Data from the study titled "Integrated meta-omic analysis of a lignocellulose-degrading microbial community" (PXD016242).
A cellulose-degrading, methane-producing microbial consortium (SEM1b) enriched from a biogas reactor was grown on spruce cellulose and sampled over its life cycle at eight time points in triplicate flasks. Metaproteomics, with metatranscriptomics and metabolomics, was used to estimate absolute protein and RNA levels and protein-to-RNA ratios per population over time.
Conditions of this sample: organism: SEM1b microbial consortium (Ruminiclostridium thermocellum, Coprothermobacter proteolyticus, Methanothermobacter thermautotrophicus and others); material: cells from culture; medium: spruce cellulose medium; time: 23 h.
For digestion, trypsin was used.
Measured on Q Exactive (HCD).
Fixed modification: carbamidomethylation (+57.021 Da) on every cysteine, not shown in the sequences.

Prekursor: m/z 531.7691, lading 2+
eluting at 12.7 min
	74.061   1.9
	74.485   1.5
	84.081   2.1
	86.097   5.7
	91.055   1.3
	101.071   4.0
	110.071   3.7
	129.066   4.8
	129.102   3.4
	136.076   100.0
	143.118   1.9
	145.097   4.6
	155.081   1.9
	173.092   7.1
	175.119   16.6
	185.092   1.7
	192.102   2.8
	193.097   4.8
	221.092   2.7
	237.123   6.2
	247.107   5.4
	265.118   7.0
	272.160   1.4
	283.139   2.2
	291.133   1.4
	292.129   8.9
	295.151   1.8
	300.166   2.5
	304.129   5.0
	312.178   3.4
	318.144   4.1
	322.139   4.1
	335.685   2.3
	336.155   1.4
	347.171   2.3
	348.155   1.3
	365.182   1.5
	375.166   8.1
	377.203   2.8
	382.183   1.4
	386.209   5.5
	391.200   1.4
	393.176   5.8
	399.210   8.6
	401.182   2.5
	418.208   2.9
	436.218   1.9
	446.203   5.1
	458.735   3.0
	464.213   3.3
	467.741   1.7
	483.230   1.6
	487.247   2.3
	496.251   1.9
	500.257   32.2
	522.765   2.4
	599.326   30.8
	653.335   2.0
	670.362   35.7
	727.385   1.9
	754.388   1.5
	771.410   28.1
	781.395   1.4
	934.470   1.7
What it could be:
1. AGYTAVTSHR - confident, 99%
Modified residues: none | Formula: C45H71N15O15 | Calculated monoisotopic mass: 1061.5254 Da | Mass error: -1.7 ppm | Share of listed intensity explained: 91% | From protein: Enolase (eno, L7VLP4) | Residues: 366-375 | Species: Thermoclostridium stercorarium | Neutral mass: 1061.524 Da
Peak annotations: y1 175.119 | y2 312.178 | y3 399.210 | y4 500.257 | y5 599.326 | y5++ 300.166 | y6 670.362 | y6++ 335.685 | y7 771.410 | y7++ 386.209 | y8 934.470 | y8++ 467.741 | y9++ 496.251 | b2 129.066 | b3 292.129 | b4 393.176 | b5 464.213 | y2-NH3 295.151 | y3-NH3 382.183 | y4-NH3 483.230 | y6-NH3 653.335 | y7-NH3 754.388 | y7-H2O++ 377.203 | y8-H2O++ 458.735 | y9-H2O++ 487.247 | b4-H2O 375.166 | b5-H2O 446.203 | a2 101.071 | a4 365.182 | a5 436.218 | precursor-H2O++ 522.765 | int. TA-CO 145.097 | int. TA-H2O 155.081 | int. TA 173.092 | int. GY-CO 193.097 | int. GY 221.092 | int. YT-CO 237.123 | int. YT-H2O 247.107 | int. YT 265.118 | int. TAV 272.160 | int. GYT-H2O 304.129 | int. YTA-H2O 318.144 | int. GYT 322.139 | int. YTA 336.155 | immonium T 74.061 | immonium H 110.071 | immonium Y 136.076